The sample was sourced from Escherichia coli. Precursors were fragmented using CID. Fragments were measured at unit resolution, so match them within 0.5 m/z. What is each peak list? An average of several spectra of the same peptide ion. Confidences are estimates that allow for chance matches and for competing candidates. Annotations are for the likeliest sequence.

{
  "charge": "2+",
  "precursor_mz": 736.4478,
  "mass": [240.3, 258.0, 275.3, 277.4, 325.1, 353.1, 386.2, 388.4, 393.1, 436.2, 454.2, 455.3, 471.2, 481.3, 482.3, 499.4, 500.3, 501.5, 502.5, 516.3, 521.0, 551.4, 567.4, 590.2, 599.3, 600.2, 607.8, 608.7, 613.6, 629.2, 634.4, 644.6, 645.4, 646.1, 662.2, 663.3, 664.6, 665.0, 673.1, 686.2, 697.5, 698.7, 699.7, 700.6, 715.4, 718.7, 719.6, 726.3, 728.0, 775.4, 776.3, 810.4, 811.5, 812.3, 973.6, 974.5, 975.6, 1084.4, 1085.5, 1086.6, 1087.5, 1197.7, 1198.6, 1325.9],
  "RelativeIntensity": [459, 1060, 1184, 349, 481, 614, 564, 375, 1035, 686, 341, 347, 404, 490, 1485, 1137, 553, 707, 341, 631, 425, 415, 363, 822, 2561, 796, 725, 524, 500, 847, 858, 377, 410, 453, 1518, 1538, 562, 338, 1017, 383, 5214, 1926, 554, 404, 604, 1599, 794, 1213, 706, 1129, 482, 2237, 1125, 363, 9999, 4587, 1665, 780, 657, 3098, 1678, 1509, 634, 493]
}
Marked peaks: y2 +KK 275.3, y3 +I 388.4, y4 +L 501.5, y6 +PV 697.5, y7 +I 810.4, y8 +Y 973.6, y9 +I 1086.6, b3 +GAE 258.0, b4 +Q 386.2, b5 +I 499.4, b6 +Y 662.2, b7 +I 775.4, b10 +PVL 1084.4, b11 +I 1197.7, b5-H2O 481.3, b5-NH3 482.3, b6-NH3 645.4, a5 471.2, b12++ or y11-H2O++ 663.3, b7 M+1 776.3, y7 M+1 811.5, y8 M+1 974.5, b10 M+1 1085.5, y9 M+1 1087.5, b11 M+1 1198.6
Match: GAEQIYIPVLIKK
Confidence: 0.99
Next best: none
PTMs: none; Share of listed intensity explained: 61%; Bonds covered: 8 of 12; Protein: Tryptophanase (tnaA, P0A853); Residues: 104-116; Protein's organism: Escherichia coli; Residues whose order the peaks leave open: G1-E3, P8-V9